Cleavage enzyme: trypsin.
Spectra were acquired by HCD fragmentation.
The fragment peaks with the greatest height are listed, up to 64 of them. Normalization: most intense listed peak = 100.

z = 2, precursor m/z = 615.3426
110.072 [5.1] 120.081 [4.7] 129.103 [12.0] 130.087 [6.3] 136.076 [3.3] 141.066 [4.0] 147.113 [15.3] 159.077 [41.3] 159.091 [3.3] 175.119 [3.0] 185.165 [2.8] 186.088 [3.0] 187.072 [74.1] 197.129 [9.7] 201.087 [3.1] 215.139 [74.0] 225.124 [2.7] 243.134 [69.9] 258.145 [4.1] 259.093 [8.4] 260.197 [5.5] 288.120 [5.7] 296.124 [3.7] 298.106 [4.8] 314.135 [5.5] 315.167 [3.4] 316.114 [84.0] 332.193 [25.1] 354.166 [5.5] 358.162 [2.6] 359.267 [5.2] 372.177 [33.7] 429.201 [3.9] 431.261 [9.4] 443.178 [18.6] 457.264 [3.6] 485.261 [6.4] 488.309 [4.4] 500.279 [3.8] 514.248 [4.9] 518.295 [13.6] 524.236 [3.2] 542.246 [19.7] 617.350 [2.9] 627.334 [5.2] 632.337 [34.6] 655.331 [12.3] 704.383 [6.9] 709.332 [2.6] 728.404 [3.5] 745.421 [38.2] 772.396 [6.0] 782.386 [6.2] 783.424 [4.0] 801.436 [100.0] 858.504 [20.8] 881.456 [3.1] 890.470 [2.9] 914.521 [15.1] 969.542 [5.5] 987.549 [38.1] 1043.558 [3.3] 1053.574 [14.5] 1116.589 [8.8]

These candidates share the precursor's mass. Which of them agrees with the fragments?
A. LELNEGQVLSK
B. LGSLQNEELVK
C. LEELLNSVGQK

C = LEELLNSVGQK. Compare the matched b and y ions: 4 for A, 6 for B and 12 for C.

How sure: 0.99
Peak annotations: y_1-H2O = 129.103 | y_1-NH3 = 130.087 | y_1 = 147.113 | int. GQ = 186.088 | a_2 = 215.139 | b_2-H2O = 225.124 | b_2 = 243.134 | y_2-NH3 = 258.145 | int. EE = 259.093 | y_3-NH3 = 315.167 | y_3 = 332.193 | b_3-H2O = 354.166 | b_3 = 372.177 | y_4 = 431.261 | a_4 = 457.264 | b_4 = 485.261 | y_5-H2O = 500.279 | y_5 = 518.295 | y_6 = 632.337 | y_7 = 745.421 | b_7-NH3 = 782.386 | y_8 = 858.504 | b_8-NH3 = 881.456 | y_9-H2O = 969.542 | y_9 = 987.549 | y_10 = 1116.589